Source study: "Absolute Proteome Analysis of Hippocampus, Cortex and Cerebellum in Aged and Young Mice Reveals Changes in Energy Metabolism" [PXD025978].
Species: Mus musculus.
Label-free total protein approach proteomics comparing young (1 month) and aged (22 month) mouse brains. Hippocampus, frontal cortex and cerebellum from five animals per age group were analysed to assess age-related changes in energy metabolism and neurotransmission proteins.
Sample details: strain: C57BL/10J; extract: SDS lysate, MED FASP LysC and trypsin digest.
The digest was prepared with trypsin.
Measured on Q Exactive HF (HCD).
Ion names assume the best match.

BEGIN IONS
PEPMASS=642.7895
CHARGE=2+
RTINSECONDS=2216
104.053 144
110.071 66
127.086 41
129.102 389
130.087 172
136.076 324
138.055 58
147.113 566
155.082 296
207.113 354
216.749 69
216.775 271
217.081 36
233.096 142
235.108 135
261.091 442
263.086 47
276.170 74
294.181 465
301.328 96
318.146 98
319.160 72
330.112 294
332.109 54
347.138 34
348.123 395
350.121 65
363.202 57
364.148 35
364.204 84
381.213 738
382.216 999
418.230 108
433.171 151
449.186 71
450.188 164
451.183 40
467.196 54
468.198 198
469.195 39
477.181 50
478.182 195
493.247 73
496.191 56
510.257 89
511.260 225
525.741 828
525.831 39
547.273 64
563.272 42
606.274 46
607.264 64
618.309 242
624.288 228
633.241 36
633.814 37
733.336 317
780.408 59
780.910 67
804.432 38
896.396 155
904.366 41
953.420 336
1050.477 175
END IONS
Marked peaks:
y1-18	129.102
y1-17	130.087
Imm-Y	136.076
y1	147.113
a2	207.113
b2	235.108
int. PGY	318.146
y3	319.160
y4	418.230
int. PGYN[+0.9840]	433.171
y10(2+)	525.741
y5	547.273
y6	618.309
y7	733.336
y8	896.396
y9	953.420
y10	1050.477
Candidates:
1. YAPGYN[+0.9840]AEVGDK, almost certain, 99%
Modified residues: deamidation on N6
Elemental formula: C57H81N13O21
Calculated monoisotopic mass: 1283.5670 Da
Bonds covered: 9 of 11
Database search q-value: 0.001
Order not fixed by the main ion series: Y1-A2, G10-D11